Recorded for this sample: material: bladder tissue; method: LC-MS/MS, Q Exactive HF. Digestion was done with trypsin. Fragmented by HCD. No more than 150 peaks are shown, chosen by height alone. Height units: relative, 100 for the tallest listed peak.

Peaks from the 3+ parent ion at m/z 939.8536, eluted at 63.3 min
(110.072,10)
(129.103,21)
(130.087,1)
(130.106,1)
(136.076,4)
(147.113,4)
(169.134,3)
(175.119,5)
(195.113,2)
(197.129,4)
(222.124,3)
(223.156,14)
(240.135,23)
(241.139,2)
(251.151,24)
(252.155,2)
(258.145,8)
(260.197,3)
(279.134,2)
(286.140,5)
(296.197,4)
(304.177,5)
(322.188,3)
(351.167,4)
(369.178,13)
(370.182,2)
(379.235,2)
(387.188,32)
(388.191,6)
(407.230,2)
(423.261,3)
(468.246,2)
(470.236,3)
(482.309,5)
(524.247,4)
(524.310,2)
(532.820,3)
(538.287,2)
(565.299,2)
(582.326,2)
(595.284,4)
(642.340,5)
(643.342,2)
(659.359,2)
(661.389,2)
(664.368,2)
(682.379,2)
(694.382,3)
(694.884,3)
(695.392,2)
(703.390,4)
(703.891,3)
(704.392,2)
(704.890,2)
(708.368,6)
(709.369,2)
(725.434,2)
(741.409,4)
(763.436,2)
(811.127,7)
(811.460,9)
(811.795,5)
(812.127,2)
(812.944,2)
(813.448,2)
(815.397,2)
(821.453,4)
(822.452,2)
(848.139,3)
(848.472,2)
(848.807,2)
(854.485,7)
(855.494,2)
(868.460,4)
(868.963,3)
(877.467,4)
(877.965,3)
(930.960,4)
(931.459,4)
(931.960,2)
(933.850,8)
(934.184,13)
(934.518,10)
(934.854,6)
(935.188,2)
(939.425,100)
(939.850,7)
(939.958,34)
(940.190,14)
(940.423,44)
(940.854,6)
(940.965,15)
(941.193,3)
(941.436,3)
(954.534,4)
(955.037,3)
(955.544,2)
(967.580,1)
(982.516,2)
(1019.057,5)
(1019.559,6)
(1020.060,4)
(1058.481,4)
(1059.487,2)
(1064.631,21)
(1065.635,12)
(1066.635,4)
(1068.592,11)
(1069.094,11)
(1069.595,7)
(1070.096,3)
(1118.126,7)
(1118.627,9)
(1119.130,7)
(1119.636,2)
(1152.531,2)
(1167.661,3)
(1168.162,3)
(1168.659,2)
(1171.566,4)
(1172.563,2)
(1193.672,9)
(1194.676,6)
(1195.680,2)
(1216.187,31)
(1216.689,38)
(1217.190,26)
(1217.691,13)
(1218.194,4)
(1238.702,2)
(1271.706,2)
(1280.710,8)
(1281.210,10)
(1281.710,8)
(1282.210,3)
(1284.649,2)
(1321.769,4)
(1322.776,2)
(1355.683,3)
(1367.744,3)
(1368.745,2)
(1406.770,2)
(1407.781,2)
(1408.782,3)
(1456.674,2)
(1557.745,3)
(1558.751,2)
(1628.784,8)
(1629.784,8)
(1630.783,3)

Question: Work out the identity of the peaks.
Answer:
169.134  int(PV-CO)
175.119  y1
195.113  int(PP)
197.129  int(PV)
240.135  b2-H2O
241.139  b2-H2O iso1
258.145  b2
296.197  int(PVV)
369.178  b3-H2O
370.182  b3-H2O iso1
387.188  b3
388.191  b3 iso1
482.309  y4
524.310  y9-NH3^2
532.820  y9^2
565.299  b5-H2O
642.340  y5
643.342  y5 iso1
661.389  y11^2
664.368  b6-H2O
682.379  b6
725.434  y12^2
741.409  y6
763.436  b7-H2O
811.127  y21^3
811.460  y21^3 iso1
811.795  y21^3 iso2
812.127  y21^3 iso3
812.944  b14^2
813.448  b14^2 iso1
854.485  y7
855.494  y7 iso1
868.460  b15-H2O^2
868.963  b15-H2O^2 iso1
877.467  b15^2
877.965  b15^2 iso1
933.850  p-H2O^3
934.184  p-H2O^3 iso1
934.518  p-H2O^3 iso2
934.854  p-H2O^3 iso3
939.850  p^3
940.190  p^3 iso1
954.534  y16^2
955.037  y16^2 iso1
955.544  y16^2 iso2
967.580  y8
1019.057  y17^2
1019.559  y17^2 iso1
1020.060  y17^2 iso2
1064.631  y9
1065.635  y9 iso1
1066.635  y9 iso2
1068.592  y18^2
1069.094  y18^2 iso1
1069.595  y18^2 iso2
1070.096  y18^2 iso3
1118.126  y19^2
1118.627  y19^2 iso1
1119.130  y19^2 iso2
1119.636  y19^2 iso3
1167.661  y20^2
1168.162  y20^2 iso1
1168.659  y20^2 iso2
1193.672  y10
1194.676  y10 iso1
1195.680  y10 iso2
1216.187  y21^2
1216.689  y21^2 iso1
1217.190  y21^2 iso2
1217.691  y21^2 iso3
1271.706  y22-H2O^2
1280.710  y22^2
1281.210  y22^2 iso1
1281.710  y22^2 iso2
1282.210  y22^2 iso3
1321.769  y11
1322.776  y11 iso1

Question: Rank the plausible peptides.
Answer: EKEPVVVETVEEKKEPILVC[+57.0215]PPLR (confidence 99%)
Apparently also in the isolation window: HLASDAIINENYDYLK, 2+, precursor 939.97. Ions: y1 147.113, b2 251.151, y2 260.197, b3 322.188, y3 423.261, b5 524.247, y4 538.287, b6 595.284, b7 708.368, y6 815.397, b8 821.453, y8 1058.481, y9 1171.566, y10 1284.649, y11 1355.683, b13 1456.674, y13 1557.745, y14 1628.784